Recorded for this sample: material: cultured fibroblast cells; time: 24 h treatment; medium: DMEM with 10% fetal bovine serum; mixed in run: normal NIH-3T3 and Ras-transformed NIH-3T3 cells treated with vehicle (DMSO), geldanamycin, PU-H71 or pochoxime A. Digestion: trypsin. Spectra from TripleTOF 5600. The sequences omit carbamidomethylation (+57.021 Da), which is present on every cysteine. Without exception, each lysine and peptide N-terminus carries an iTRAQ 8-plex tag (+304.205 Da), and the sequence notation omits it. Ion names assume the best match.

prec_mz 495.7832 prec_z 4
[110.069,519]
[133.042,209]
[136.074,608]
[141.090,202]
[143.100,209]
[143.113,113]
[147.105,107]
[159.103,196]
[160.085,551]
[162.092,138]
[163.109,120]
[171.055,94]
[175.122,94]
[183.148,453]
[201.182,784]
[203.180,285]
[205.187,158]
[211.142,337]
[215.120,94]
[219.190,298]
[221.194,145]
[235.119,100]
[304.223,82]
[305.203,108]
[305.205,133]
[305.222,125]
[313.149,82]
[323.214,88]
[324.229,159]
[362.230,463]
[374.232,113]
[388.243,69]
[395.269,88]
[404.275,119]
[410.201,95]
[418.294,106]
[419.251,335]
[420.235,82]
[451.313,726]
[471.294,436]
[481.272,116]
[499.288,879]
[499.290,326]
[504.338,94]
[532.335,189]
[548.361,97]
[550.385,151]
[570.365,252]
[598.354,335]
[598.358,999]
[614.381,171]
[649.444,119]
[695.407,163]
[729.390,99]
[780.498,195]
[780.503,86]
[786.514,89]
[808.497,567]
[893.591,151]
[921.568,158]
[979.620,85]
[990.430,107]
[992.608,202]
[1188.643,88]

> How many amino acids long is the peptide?
The peptide is 12 residues long.

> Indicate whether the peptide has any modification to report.
No, there is none to report.

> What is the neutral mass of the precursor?
The expression (m/z − 1.00728) × 4 evaluates to 1979.104 Da.

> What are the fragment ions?
451.313,y1
614.381,y2
729.390,y3
362.230,b1
499.290,b2
598.358,b3
695.407,b4
808.497,b5
921.568,b6
992.608,b7
481.272,b2-H2O
471.294,a2
570.365,a3
780.498,a5
110.069,immonium H
133.042,immonium C(cam)
136.074,immonium Y

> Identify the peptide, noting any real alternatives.
GHVPLIAVCDYK - 0.99

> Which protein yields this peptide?
Plectin (Plec, Q9QXS1), residues 950 to 961.

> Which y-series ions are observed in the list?
y1, y2 and y3.

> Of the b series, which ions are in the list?
b1, b2, b3, b4, b5, b6 and b7.

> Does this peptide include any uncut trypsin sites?
No missed sites.